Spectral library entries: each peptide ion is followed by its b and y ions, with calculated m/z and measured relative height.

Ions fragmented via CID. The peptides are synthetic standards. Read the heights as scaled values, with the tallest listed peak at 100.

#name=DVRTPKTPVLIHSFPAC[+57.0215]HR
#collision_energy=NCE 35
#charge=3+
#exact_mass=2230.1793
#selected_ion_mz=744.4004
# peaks
215.103 → 1 = b2
272.126 → 1 = y4^2
285.156 → 1 = b5^2
312.178 → 1 = y2
349.203 → 1 = b6^2
371.204 → 2 = b3
394.187 → 1 = y6^2
448.253 → 1 = b8^2
472.209 → 3 = y3
472.251 → 3 = b4
497.788 → 12 = b9^2
506.233 → 14 = y8^2
543.246 → 2 = y4
554.330 → 4 = b10^2
562.775 → 3 = y9^2
569.304 → 1 = b5
619.317 → 5 = y10^2
640.298 → 33 = y5
679.401 → 33 = b12^2
697.399 → 6 = b6
717.377 → 20 = y12^2
722.917 → 100 = b13^2
787.367 → 35 = y6
796.451 → 22 = b14^2
798.447 → 5 = b7
831.948 → 3 = y14^2
844.978 → 3 = b15^2
874.399 → 41 = y7
880.475 → 4 = y15^2
880.496 → 4 = b16^2
895.500 → 2 = b8
930.999 → 2 = y16^2
960.512 → 2 = b17^2
994.568 → 7 = b9
1009.049 → 2 = y17^2
1011.458 → 21 = y8
1029.041 → 7 = b18^2
1058.583 → 1 = y18^2
1107.652 → 5 = b10
1124.542 → 5 = y9
1220.736 → 10 = b11
1237.626 → 1 = y10
1336.694 → 1 = y11
1357.795 → 1 = b12
1433.747 → 1 = y12
1444.827 → 1 = b13
1591.896 → 1 = b14
1662.890 → 1 = y14

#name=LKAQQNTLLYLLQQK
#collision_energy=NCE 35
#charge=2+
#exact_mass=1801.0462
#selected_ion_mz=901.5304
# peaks
275.171 → 6 = y2
313.223 → 2 = b3
403.230 → 14 = y3
441.282 → 3 = b4
449.261 → 1 = b8^2
516.314 → 42 = y4
560.342 → 1 = y9^2
569.341 → 7 = b5
587.335 → 6 = b10^2
617.364 → 1 = y10^2
629.398 → 55 = y5
681.393 → 4 = y11^2
683.383 → 11 = b6
700.419 → 5 = b12^2
745.422 → 6 = y12^2
764.448 → 5 = b13^2
780.941 → 10 = y13^2
784.431 → 13 = b7
792.461 → 100 = y6
828.478 → 12 = b14^2
844.988 → 38 = y14^2
905.545 → 22 = y7
1010.599 → 53 = b9
1018.630 → 33 = y8
1119.677 → 28 = y9
1173.663 → 55 = b10
1233.720 → 42 = y10
1286.747 → 61 = b11
1361.779 → 35 = y11
1399.831 → 60 = b12
1489.837 → 20 = y12
1527.889 → 37 = b13
1560.874 → 57 = y13
1655.948 → 5 = b14

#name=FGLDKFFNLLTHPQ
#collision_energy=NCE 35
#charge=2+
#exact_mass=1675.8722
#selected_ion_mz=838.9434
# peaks
244.129 → 20 = y2
318.181 → 3 = b3
381.188 → 10 = y3
428.224 → 1 = b7^2
433.208 → 25 = b4
482.236 → 16 = y4
485.245 → 1 = b8^2
485.261 → 1 = y8^2
541.787 → 1 = b9^2
558.795 → 1 = y9^2
561.303 → 18 = b5
595.320 → 32 = y5
598.329 → 1 = b10^2
622.843 → 30 = y10^2
648.853 → 1 = b11^2
680.356 → 14 = y11^2
708.372 → 72 = b6
708.404 → 72 = y6
717.382 → 10 = b12^2
736.898 → 13 = y12^2
765.409 → 17 = y13^2
765.909 → 17 = b13^2
822.447 → 36 = y7
855.440 → 21 = b7
969.483 → 96 = b8
969.515 → 96 = y8
1082.567 → 25 = b9
1116.584 → 100 = y9
1195.651 → 24 = b10
1244.679 → 16 = y10
1296.699 → 23 = b11
1359.706 → 5 = y11
1433.758 → 78 = b12
1472.790 → 1 = y12
1529.811 → 1 = y13
1530.810 → 1 = b13

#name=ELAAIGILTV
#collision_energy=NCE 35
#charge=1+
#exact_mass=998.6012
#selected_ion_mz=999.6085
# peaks
314.171 → 1 = b3
332.218 → 1 = y3
385.208 → 4 = b4
445.302 → 1 = y4
498.292 → 9 = b5
502.324 → 4 = y5
555.314 → 30 = b6
615.408 → 11 = y6
668.398 → 100 = b7
686.445 → 7 = y7
757.482 → 4 = y8
781.482 → 86 = b8
882.529 → 81 = b9

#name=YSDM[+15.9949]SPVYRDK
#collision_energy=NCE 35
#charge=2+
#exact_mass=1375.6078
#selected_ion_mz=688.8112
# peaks
251.103 → 5 = b2
262.140 → 5 = y2
340.690 → 1 = y5^2
366.130 → 12 = b3
389.216 → 7 = y6^2
418.241 → 21 = y3
432.732 → 5 = y7^2
506.250 → 72 = y8^2
513.165 → 7 = b4
563.763 → 44 = y9^2
581.304 → 32 = y4
600.197 → 6 = b5
607.280 → 30 = y10^2
615.758 → 8 = b10^2
680.373 → 48 = y5
697.250 → 1 = b6
777.425 → 100 = y6
796.318 → 7 = b7
864.457 → 44 = y7
959.382 → 5 = b8
1011.493 → 15 = y8
1115.483 → 7 = b9
1126.520 → 7 = y9
1213.552 → 3 = y10
1230.510 → 22 = b10

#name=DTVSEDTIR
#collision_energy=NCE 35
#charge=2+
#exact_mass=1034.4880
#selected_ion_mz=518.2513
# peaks
175.119 → 3 = y1
217.082 → 12 = b2
288.203 → 4 = y2
316.150 → 9 = b3
317.164 → 1 = y5^2
360.680 → 1 = y6^2
389.251 → 4 = y3
403.182 → 10 = b4
410.214 → 20 = y7^2
460.738 → 1 = y8^2
504.278 → 15 = y4
532.225 → 2 = b5
633.320 → 18 = y5
647.252 → 3 = b6
720.352 → 100 = y6
748.300 → 2 = b7
819.421 → 42 = y7
861.384 → 3 = b8

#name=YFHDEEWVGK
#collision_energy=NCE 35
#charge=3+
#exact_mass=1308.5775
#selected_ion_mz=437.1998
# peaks
147.113 → 7 = y1
152.105 → 1 = y3^2
204.134 → 36 = y2
224.603 → 1 = b3^2
245.145 → 16 = y4^2
282.116 → 19 = b4^2
303.203 → 60 = y3
309.666 → 1 = y5^2
311.139 → 3 = b2
346.637 → 12 = b5^2
374.187 → 6 = y6^2
411.159 → 29 = b6^2
431.701 → 22 = y7^2
448.198 → 5 = b3
489.282 → 73 = y4
500.230 → 17 = y8^2
504.198 → 31 = b7^2
553.733 → 9 = b8^2
563.225 → 14 = b4
573.764 → 100 = y9^2
582.243 → 4 = b9^2
618.325 → 16 = y5
692.267 → 9 = b5
747.367 → 8 = y6
821.310 → 21 = b6
862.394 → 4 = y7
999.453 → 1 = y8
1007.389 → 7 = b7
1146.521 → 1 = y9

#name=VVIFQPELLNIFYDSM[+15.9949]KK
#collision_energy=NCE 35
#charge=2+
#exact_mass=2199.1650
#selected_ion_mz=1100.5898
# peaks
312.228 → 1 = b3
422.243 → 1 = y3
459.297 → 3 = b4
509.275 → 4 = y4
581.284 → 1 = y9^2
587.355 → 6 = b5
624.302 → 2 = y5
684.408 → 1 = b6
694.368 → 1 = y11^2
758.889 → 1 = y12^2
787.365 → 5 = y6
807.416 → 14 = y13^2
813.451 → 2 = b7
871.445 → 3 = y14^2
926.535 → 5 = b8
934.434 → 13 = y7
944.979 → 18 = y15^2
1001.521 → 16 = y16^2
1027.537 → 1 = b17^2
1039.619 → 5 = b9
1047.518 → 7 = y8
1051.056 → 2 = y17^2
1153.662 → 2 = b10
1161.561 → 15 = y9
1266.746 → 8 = b11
1274.645 → 12 = y10
1387.729 → 6 = y11
1413.814 → 2 = b12
1516.772 → 2 = y12
1576.877 → 1 = b13
1613.824 → 100 = y13
1691.904 → 3 = b14
1741.883 → 7 = y14
1778.936 → 1 = b15
1888.951 → 4 = y15
1925.972 → 1 = b16

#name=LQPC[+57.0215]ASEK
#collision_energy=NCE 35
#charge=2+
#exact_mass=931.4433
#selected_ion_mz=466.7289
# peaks
147.113 → 10 = y1
242.150 → 69 = b2
276.155 → 2 = y2
339.203 → 5 = b3
346.158 → 10 = y6^2
363.187 → 10 = y3
410.187 → 32 = y7^2
499.233 → 10 = b4
570.270 → 4 = b5
594.255 → 3 = y5
657.302 → 5 = b6
691.308 → 100 = y6
786.345 → 20 = b7
819.367 → 19 = y7

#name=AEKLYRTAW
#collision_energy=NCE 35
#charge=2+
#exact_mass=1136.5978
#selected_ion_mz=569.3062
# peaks
201.087 → 3 = b2
205.097 → 10 = y1
267.145 → 1 = y4^2
276.134 → 3 = y2
303.168 → 1 = b5^2
329.182 → 6 = b3
377.182 → 2 = y3
381.219 → 3 = b6^2
405.219 → 1 = y6^2
431.743 → 3 = b7^2
442.266 → 35 = b4
467.261 → 30 = b8^2
469.266 → 100 = y7^2
533.283 → 18 = y4
605.329 → 6 = b5
696.346 → 86 = y5
761.430 → 7 = b6
809.430 → 67 = y6
862.478 → 5 = b7
933.515 → 16 = b8
937.525 → 9 = y7
1066.568 → 1 = y8

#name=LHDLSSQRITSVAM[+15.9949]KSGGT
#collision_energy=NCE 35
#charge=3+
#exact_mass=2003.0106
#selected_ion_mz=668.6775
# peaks
225.121 → 1 = y5^2
234.108 → 4 = y3
240.134 → 1 = b4^2
251.150 → 15 = b2
298.639 → 1 = y6^2
321.140 → 1 = y4
327.166 → 1 = b6^2
334.158 → 1 = y7^2
366.177 → 7 = b3
391.196 → 1 = b7^2
427.208 → 1 = y9^2
449.235 → 2 = y5
469.246 → 4 = b8^2
477.732 → 1 = y10^2
479.261 → 3 = b4
525.788 → 6 = b9^2
534.274 → 1 = y11^2
566.293 → 2 = b5
576.312 → 8 = b10^2
596.271 → 3 = y6
612.324 → 2 = y12^2
619.828 → 5 = b11^2
653.325 → 2 = b6
669.362 → 1 = b12^2
676.354 → 1 = y13^2
704.881 → 8 = b13^2
719.870 → 8 = y14^2
763.386 → 15 = y15^2
766.376 → 2 = y8
778.398 → 3 = b14^2
781.384 → 1 = b7
819.928 → 24 = y16^2
842.446 → 2 = b15^2
853.408 → 5 = y9
877.441 → 100 = y17^2
885.962 → 2 = b16^2
914.473 → 1 = b17^2
937.485 → 1 = b8
942.983 → 3 = b18^2
945.971 → 1 = y18^2
954.456 → 3 = y10
1050.569 → 1 = b9
1067.540 → 1 = y11
1151.617 → 1 = b10
1223.641 → 1 = y12
1238.649 → 1 = b11
1337.717 → 1 = b12
1408.754 → 1 = b13

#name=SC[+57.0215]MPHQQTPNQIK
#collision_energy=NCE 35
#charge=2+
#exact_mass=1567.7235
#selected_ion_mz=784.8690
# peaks
248.070 → 8 = b2
260.197 → 4 = y2
371.144 → 2 = b6^2
379.110 → 6 = b3
388.255 → 3 = y3
435.173 → 2 = b7^2
476.163 → 2 = b4
502.298 → 4 = y4
534.224 → 1 = b9^2
547.291 → 19 = y9^2
591.245 → 4 = b10^2
595.817 → 100 = y10^2
599.351 → 57 = y5
613.222 → 14 = b5
655.274 → 12 = b11^2
661.338 → 34 = y11^2
700.399 → 28 = y6
711.816 → 13 = b12^2
741.281 → 35 = b6
741.353 → 35 = y12^2
828.457 → 19 = y7
869.339 → 25 = b7
956.516 → 22 = y8
970.387 → 36 = b8
1067.440 → 1 = b9
1093.575 → 10 = y9
1181.483 → 4 = b10
1190.628 → 51 = y10
1309.541 → 10 = b11
1321.668 → 5 = y11
1422.625 → 4 = b12